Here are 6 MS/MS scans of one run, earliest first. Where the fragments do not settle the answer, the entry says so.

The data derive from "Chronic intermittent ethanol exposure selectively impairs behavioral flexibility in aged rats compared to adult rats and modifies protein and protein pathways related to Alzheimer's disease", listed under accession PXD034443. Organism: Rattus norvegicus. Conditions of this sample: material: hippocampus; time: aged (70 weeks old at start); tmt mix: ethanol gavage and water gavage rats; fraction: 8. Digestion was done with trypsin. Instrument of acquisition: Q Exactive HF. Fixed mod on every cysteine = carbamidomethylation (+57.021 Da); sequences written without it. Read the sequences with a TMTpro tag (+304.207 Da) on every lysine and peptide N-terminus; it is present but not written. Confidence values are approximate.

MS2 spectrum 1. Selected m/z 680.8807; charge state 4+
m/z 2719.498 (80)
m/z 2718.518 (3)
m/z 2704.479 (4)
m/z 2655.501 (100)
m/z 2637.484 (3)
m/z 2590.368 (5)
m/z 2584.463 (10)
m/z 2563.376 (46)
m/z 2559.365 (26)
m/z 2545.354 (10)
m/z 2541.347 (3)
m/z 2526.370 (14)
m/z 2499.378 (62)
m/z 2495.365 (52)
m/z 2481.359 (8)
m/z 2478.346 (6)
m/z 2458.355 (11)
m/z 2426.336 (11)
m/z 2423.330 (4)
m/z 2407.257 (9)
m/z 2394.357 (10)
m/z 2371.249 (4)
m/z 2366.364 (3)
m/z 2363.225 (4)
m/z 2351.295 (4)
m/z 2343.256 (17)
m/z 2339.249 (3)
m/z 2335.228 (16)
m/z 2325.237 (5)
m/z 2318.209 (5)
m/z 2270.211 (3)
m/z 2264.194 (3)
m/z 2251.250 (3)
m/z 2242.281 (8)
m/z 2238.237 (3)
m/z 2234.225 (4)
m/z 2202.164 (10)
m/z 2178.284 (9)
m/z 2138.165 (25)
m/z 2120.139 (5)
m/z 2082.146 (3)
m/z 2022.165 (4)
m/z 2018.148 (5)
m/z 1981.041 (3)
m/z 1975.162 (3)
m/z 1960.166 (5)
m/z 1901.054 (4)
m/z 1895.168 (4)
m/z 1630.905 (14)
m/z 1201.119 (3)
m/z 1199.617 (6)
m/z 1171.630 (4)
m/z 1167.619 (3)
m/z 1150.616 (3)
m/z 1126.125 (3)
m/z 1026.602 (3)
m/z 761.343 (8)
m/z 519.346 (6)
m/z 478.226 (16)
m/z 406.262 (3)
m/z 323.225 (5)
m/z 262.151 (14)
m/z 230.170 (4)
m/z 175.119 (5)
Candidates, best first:
1) TLPGM(+15.99)NRPIQVKPADSESR - 90%
Bonds covered: 8 of 18
Order taken from the database: P3-M5, N6-R7, P8-K12, P13-D15, S16-E17
Peaks accounted for: 175.12 = y1, 262.15 = y2, 478.23 = y4, 761.34 = y7, 1630.91 = y12, 1901.05 = y14, 2202.16 = y17, 406.26 = b1, 519.35 = b2, 1960.17 = b12, 2138.17 = y17-CH4SO, 2251.25 = y18-CH4SO, 1026.60 = b7-CH4SO

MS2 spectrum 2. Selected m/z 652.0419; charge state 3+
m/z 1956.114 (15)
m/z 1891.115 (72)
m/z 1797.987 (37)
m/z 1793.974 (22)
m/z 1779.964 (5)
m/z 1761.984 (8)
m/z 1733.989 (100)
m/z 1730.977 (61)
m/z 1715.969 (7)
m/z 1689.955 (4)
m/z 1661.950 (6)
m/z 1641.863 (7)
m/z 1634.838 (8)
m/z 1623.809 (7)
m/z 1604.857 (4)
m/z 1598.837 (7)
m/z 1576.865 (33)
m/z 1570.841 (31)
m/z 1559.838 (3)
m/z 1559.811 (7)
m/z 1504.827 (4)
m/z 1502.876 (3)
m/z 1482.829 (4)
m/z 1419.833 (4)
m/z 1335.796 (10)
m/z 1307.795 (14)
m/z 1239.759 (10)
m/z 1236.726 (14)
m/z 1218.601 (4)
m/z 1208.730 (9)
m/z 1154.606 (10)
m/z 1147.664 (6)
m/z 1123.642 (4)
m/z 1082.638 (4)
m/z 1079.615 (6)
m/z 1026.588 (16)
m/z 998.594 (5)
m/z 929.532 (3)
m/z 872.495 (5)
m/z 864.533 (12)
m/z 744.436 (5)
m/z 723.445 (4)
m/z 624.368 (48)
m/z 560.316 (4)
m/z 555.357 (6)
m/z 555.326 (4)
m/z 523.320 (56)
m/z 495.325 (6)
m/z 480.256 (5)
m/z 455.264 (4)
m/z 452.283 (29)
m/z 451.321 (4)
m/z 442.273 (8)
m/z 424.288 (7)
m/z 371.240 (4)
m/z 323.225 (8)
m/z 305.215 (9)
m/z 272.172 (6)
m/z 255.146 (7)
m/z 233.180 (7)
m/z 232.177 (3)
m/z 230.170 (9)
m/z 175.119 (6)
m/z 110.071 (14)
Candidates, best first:
1) KCEPIVM(+15.99)TVPR - 90%
Bonds covered: 8 of 10
Order taken from the database: K1-E3
Peaks accounted for: 175.12 = y1, 272.17 = y2, 371.24 = y3, 1026.59 = b3, 1123.64 = b4, 1236.73 = b5, 1335.80 = b6, 1482.83 = b7, 255.15 = y2-NH3, 455.26 = y4-NH3, 555.33 = y5-CH4SO, 864.53 = y8-CH4SO, 1761.98 = b10-H2O, 998.59 = a3, 1208.73 = a5, 1307.80 = a6, 305.22 = intact tag

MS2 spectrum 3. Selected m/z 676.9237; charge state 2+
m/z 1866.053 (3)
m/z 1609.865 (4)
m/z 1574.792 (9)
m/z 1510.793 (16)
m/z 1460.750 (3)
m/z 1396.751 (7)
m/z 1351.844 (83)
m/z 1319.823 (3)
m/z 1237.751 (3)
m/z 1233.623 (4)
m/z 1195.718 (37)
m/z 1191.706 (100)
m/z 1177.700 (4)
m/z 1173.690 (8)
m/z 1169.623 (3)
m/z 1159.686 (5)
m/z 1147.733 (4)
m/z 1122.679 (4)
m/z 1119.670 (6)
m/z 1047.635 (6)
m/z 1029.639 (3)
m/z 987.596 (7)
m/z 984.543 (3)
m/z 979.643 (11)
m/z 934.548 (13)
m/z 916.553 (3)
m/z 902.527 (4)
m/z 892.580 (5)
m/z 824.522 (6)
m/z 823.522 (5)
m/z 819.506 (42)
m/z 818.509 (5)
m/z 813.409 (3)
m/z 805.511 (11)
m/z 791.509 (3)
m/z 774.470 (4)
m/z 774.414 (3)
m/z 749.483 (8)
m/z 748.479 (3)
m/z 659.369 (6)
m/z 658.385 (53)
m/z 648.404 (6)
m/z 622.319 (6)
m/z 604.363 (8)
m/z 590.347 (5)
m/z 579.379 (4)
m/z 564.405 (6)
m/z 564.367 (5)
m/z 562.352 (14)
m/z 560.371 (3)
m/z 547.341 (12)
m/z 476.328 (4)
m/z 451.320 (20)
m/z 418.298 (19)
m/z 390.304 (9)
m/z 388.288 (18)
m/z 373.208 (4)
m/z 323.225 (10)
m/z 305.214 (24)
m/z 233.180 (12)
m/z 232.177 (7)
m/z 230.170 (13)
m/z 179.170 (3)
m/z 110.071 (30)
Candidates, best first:
1) LADGLQK - 80%
2) IADGLQK - 10%
The sequence fits with Ile and with Leu.
Peaks accounted for (best match): 451.32 = y1, 579.38 = y2, 749.48 = y4, 418.30 = b1, 604.36 = b3, 774.47 = b5, 902.53 = b6, 562.35 = y2-NH3, 390.30 = a1, 305.21 = intact tag

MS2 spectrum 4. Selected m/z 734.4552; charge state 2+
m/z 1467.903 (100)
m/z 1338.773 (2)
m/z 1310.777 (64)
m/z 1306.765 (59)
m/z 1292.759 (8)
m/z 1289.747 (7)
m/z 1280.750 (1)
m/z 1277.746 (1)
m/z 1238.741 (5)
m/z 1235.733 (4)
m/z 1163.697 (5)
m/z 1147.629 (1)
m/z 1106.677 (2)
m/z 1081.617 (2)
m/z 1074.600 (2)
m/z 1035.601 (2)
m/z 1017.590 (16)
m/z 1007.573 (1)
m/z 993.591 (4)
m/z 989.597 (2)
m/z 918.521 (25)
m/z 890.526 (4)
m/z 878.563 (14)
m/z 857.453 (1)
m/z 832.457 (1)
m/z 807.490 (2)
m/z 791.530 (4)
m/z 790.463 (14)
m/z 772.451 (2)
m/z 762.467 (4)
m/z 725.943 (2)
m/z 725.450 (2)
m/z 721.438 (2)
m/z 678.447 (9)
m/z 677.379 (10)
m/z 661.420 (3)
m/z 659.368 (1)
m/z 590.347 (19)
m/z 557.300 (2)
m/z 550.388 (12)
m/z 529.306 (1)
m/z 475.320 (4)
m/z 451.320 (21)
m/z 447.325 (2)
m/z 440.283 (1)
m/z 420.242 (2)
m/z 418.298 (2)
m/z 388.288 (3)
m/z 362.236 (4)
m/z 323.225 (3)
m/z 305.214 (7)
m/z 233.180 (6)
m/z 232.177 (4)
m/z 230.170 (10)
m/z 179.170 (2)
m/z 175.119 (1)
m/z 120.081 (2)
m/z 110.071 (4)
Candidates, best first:
1) GLDSLQVK - 99%
Bonds covered: 7 of 7
Order taken from the database: none
Peaks accounted for: 451.32 = y1, 550.39 = y2, 678.45 = y3, 791.53 = y4, 878.56 = y5, 993.59 = y6, 1106.68 = y7, 362.24 = b1, 475.32 = b2, 590.35 = b3, 677.38 = b4, 790.46 = b5, 918.52 = b6, 1017.59 = b7, 661.42 = y3-NH3, 659.37 = b4-H2O, 772.45 = b5-H2O, 447.33 = a2, 762.47 = a5, 890.53 = a6, 989.60 = a7, 725.45 = precursor-H2O++, 725.94 = precursor-NH3++, 1467.90 = precursor, 305.21 = intact tag

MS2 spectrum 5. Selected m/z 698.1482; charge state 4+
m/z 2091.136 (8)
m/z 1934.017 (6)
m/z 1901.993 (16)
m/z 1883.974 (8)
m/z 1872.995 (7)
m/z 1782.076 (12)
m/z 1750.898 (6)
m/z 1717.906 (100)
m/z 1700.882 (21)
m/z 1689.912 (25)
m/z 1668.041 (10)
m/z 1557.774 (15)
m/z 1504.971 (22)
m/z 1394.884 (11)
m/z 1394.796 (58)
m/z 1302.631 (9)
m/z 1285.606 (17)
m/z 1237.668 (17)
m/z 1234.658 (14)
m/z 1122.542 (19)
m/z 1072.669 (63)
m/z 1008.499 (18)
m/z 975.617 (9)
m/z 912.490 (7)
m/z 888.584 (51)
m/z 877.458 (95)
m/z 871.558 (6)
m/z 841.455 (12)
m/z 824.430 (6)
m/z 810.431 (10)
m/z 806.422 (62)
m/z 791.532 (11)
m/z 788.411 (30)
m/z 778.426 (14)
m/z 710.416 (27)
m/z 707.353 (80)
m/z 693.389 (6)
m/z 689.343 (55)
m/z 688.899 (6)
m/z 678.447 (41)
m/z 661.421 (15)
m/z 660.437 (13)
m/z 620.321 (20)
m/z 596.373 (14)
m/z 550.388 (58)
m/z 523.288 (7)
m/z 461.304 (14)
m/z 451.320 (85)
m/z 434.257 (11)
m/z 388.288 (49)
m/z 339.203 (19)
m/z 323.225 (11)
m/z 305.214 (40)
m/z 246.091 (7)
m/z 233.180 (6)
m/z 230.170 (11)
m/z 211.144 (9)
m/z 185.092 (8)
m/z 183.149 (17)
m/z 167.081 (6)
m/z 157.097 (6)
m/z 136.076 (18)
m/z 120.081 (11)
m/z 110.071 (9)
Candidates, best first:
1) EGESVAMNYKPSPLQVK - 99%
Bonds covered: 15 of 16
Taxon: Rattus norvegicus
Order taken from the database: G2-E3
Peaks accounted for: 451.32 = y1, 550.39 = y2, 678.45 = y3, 791.53 = y4, 888.58 = y5, 975.62 = y6, 1072.67 = y7, 1504.97 = y8, 1668.04 = y9, 1782.08 = y10, 434.26 = b1, 620.32 = b3, 707.35 = b4, 806.42 = b5, 877.46 = b6, 1008.50 = b7, 1122.54 = b8, 1285.61 = b9, 1717.91 = b10, 1901.99 = b12, 660.44 = y3-H2O, 661.42 = y3-NH3, 871.56 = y5-NH3, 689.34 = b4-H2O, 788.41 = b5-H2O, 1700.88 = b10-NH3, 1883.97 = b12-H2O, 778.43 = a5, 1689.91 = a10, 157.10 = int PS-CO, 167.08 = int PS-H2O, 183.15 = int PL-CO, 185.09 = int PS, 211.14 = int PL, 246.09 = int MN, 339.20 = int PLQ, 523.29 = int PSPLQ, 596.37 = int YK, 710.42 = int NYK, 841.46 = int MNYK, 136.08 = Y immonium, 305.21 = intact tag

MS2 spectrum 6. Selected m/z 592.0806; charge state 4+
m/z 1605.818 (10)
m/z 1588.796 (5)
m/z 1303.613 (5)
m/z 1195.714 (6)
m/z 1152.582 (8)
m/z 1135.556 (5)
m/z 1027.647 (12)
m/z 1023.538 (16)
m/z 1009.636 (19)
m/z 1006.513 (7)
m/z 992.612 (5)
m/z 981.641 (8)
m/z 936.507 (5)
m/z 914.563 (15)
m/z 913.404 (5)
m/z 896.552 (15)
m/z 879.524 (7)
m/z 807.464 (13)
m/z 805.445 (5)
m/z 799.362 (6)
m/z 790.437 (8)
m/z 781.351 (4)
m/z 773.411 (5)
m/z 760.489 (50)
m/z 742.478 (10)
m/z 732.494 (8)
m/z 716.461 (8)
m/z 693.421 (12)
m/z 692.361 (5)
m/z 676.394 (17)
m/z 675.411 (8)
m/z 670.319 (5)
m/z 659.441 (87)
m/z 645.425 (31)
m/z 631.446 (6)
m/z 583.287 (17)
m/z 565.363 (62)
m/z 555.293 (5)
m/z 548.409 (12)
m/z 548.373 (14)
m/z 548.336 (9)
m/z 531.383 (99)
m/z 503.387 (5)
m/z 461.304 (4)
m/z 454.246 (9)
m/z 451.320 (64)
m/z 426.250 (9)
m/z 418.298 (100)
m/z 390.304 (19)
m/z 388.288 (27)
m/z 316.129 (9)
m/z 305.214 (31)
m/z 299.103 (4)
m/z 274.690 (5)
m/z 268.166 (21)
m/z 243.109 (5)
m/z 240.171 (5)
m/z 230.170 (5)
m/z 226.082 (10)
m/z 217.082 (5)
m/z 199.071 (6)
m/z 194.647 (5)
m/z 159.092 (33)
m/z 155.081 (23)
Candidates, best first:
1) IIQTPGLWESENQNK - 99%
Bonds covered: 13 of 14
Order taken from the database: P5-G6
Peaks accounted for: 451.32 = y1, 565.36 = y2, 693.42 = y3, 807.46 = y4, 936.51 = y5, 1023.54 = y6, 1152.58 = y7, 1605.82 = y11, 418.30 = b1, 531.38 = b2, 659.44 = b3, 760.49 = b4, 914.56 = b6, 1027.65 = b7, 548.34 = y2-NH3, 675.41 = y3-H2O, 676.39 = y3-NH3, 790.44 = y4-NH3, 1006.51 = y6-NH3, 1135.56 = y7-NH3, 1588.80 = y11-NH3, 742.48 = b4-H2O, 896.55 = b6-H2O, 1009.64 = b7-H2O, 1195.71 = b8-H2O, 390.30 = a1, 503.39 = a2, 631.45 = a3, 732.49 = a4, 155.08 = int PG, 199.07 = int ES-H2O, 217.08 = int ES, 243.11 = int NQ, 268.17 = int PGL, 316.13 = int WE, 454.25 = int PGLW, 583.29 = int PGLWE, 670.32 = int PGLWES, 159.09 = W immonium, 305.21 = intact tag